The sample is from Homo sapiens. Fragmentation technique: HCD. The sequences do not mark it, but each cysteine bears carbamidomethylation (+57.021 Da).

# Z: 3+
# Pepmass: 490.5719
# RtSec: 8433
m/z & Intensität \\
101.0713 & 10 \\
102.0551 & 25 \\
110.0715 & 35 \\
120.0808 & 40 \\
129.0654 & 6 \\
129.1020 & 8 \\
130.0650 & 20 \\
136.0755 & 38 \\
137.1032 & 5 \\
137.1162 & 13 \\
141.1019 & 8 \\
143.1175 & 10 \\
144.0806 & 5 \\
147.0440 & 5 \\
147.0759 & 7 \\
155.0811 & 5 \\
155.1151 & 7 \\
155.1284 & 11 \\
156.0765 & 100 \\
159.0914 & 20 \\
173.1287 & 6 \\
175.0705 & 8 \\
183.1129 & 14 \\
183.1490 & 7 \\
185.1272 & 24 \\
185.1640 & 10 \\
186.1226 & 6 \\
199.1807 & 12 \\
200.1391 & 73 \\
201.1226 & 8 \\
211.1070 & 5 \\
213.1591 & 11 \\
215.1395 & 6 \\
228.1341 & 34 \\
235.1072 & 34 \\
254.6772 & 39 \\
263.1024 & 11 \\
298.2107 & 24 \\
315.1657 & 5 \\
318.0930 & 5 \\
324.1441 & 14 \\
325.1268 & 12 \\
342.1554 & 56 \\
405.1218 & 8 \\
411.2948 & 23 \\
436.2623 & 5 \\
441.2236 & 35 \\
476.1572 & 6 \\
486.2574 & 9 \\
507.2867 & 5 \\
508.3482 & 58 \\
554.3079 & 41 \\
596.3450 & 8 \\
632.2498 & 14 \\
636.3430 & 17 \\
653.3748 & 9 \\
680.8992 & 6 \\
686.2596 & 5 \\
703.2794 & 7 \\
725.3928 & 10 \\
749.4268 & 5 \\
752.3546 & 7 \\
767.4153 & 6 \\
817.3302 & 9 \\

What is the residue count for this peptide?
Residues: 13.

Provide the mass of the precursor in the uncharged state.
Applying (m/z − 1.00728) × 3 yields 1468.694 Da.

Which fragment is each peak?
156.0765	y1+ +H
342.1554	y2+ +W
441.2236	y3+ +V
554.3079	y4+ +L
653.3748	y5+ +V
767.4153	y6+ +N
228.1341	b2+ +NL
315.1657	b3+ +S
632.2498	b6+ +SDD
817.3302	b8+ +AN
324.1441	y2-H2O+
211.1070	b2-NH3+
686.2596	b7-NH3+
200.1391	a2+
147.0759	int. SS-CO
173.1287	int. LS-CO
175.0705	int. SS
183.1129	int. LS-H2O
185.1640	int. VL-CO
201.1226	int. LS
213.1591	int. VL
318.0930	int. SDD
405.1218	int. SSDD
110.0715	immonium H
159.0914	immonium W

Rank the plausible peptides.
NLSSDDANVLVWH, very high, 99%

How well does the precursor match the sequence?
The error is -0.5 ppm, given a calculated m/z of 490.5722.

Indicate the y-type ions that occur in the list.
y1, y2, y3, y4, y5 and y6.